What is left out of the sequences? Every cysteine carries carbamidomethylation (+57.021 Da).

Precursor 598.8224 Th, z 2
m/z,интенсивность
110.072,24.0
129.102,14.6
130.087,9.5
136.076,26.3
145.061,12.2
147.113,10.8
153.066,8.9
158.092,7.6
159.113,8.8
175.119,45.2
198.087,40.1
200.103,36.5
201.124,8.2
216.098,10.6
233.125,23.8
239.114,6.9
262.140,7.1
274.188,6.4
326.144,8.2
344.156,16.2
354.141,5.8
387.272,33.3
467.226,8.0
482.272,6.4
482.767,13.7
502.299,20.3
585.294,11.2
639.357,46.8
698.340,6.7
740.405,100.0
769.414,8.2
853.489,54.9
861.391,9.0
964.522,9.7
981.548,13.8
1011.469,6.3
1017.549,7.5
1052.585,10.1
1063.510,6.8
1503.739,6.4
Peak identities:
| m/z | ion |
|---|---|
| 110.072 | imm. H |
| 145.061 | b(2)+ |
| 158.092 | y(1)-NH3+ |
| 175.119 | y(1)+ |
| 198.087 | b(3)-H2O+ |
| 200.103 | int(AQ) |
| 216.098 | b(3)+ |
| 239.114 | int(TH) |
| 274.188 | y(2)+ |
| 326.144 | b(4)-H2O+ |
| 344.156 | b(4)+ |
| 354.141 | int(THD) |
| 387.272 | y(3)+ |
| 467.226 | int(ITHD) |
| 482.272 | y(8)-H2O++ |
| 482.767 | y(8)-NH3++ |
| 502.299 | y(4)+ |
| 639.357 | y(5)+ |
| 740.405 | y(6)+ |
| 853.489 | y(7)+ |
| 964.522 | y(8)-NH3+ |
| 981.548 | y(8)+ |
| 1052.585 | y(9)+ |
Putative IDs:
* GSAQITHDLVR (99%)
Modified residues: none
Calculated monoisotopic mass: 1195.6309 Da
Precursor mass error: -0.6 ppm
Cleavages seen: 9 of 10
Order taken from the database: G1-S2

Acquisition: Species listed for the study: Spodoptera frugiperda and Trichoplusia ni. Sample conditions: strain: Sf21; material: cells; extract: tryptic peptides, high pH reversed-phase prefractionated; method: MaxQuant Andromeda peak list, HCD FTMS. Proteins were subjected to digestion with trypsin. Note that fragments of known charge are reported as if singly charged.